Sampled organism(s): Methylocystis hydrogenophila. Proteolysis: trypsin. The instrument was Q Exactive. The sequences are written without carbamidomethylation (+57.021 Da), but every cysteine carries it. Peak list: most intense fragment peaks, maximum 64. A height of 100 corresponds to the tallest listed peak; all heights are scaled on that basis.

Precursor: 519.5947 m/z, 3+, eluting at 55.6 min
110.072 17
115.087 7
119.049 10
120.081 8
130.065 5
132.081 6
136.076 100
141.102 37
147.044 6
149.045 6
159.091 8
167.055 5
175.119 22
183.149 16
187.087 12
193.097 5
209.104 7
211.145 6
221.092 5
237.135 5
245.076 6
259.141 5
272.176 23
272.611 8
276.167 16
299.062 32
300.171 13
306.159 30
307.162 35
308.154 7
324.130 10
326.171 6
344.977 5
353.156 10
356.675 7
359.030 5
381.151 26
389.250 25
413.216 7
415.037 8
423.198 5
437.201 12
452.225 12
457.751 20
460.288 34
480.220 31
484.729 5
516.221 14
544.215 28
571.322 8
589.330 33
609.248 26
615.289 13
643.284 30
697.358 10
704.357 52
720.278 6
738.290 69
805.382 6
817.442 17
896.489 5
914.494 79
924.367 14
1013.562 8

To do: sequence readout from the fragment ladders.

Since the precursor at m/z 519.5947 has charge 3+, its neutral mass is 1555.762 Da.

y ladder from the C-terminus, baseline water + proton = 19.018:
y1 175.119: +156.101 = R
y2 276.167: +101.048 = T
y3 389.250: +113.083 = L/I
y4 460.288: +71.038 = A
y5 589.330: +129.042 = E
y6 704.357: +115.027 = D
y7 817.442: +113.085 = L/I
y8 914.494: +97.052 = P
y9 1013.562: +99.068 = V
Difference between MH+ and the last y ion: 543.21 = a gap that this step does not resolve

From the N-terminus, the b series, with one proton (1.007) as its origin:
b2 221.092: +220.085 = a gap consistent with G + Y
b(n) 544.215: +323.123 = a gap consistent with H + W
b(n) 643.284: +99.069 = V

Combined: [220.085][323.123]VPLDEALTR. These steps give only the mass of each gap. I and L are not distinguished.

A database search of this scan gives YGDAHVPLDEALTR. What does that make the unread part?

220.085 Da is YG, whose residues add up to 220.085.
323.123 Da is DAH, whose residues add up to 323.123.
Calculated mass 1555.763 Da; observed 1555.762 Da.

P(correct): 99%
Ion assignments: 136.076 immonium Y | 914.494 y_8 | 704.357 y_6 | 460.288 y_4 | 589.330 y_5 | 643.284 b_6 | 544.215 b_5 | 381.151 GDAH internal | 389.250 y_3 | 175.119 y_1 | 457.751 y_8++ | 817.442 y_7 | 110.072 immonium H | 183.149 PL-CO internal | 276.167 y_2 | 516.221 a_5 | 615.289 a_6 | 324.130 DAH internal | 697.358 y_13++ | 1013.562 y_9 | 272.611 b_5++ | 571.322 y_5-H2O | 209.104 AH internal | 326.171 PLD internal | 211.145 PL internal | 245.076 DE internal | 237.135 HV internal | 423.198 DAHV internal | 221.092 b_2 | 259.141 y_2-NH3 | 484.729 b_9++ | 896.489 y_8-H2O | 193.097 a_2